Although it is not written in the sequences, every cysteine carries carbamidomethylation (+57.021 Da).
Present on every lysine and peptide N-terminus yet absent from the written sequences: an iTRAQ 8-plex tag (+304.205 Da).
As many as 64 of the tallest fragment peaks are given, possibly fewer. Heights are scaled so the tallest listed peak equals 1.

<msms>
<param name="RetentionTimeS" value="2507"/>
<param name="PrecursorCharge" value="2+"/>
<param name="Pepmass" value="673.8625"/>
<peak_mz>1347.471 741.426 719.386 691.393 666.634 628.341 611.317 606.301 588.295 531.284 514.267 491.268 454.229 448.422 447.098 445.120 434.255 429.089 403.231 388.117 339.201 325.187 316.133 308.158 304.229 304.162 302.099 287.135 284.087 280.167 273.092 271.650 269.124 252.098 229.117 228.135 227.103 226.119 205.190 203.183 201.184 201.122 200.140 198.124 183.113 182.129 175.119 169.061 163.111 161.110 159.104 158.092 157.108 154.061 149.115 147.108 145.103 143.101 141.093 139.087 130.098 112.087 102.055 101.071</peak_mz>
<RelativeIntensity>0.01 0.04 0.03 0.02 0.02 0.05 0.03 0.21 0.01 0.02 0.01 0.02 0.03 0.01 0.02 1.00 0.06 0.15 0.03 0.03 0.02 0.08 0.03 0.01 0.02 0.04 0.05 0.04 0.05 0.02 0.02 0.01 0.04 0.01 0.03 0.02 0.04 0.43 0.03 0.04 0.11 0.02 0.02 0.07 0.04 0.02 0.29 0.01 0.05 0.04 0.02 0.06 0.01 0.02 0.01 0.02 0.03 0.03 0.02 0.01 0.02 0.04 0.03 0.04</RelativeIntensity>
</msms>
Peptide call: EGDLPQVER [0.99]
Modifications: only the fixed ones
Formula: C50[13C]7H95N16[15N]O20
Calculated mass: 1345.7144 Da
Matched intensity: 31%
Protein: Conserved oligomeric Golgi complex subunit 4 (Cog4, A6IZ72)
Residues: 209-217
Observed mass: 1345.710 Da
Order not shown by the fragments: G2-D3
Assignments: 101.07: imm(Q) | 102.06: imm(E) | 112.09: imm(R-NH3) | 157.11: y1-H2O | 158.09: y1-NH3 | 175.12: y1 | 287.14: y2-NH3 | 304.16: y2 | 325.19: internal PQV | 339.20: internal LPQ | 403.23: y3 | 434.26: b1 | 454.23: internal DLPQ | 514.27: y4-NH3 | 531.28: y4 | 588.30: b3-H2O | 606.30: b3 | 611.32: y5-NH3 | 628.34: y5 | 691.39: a4 | 719.39: b4 | 741.43: y6

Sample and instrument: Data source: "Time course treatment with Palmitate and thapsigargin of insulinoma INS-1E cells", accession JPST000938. The sample originates from Rattus rattus. The proteins were cleaved with trypsin. Which instrument and fragmentation? LTQ Orbitrap Velos and HCD.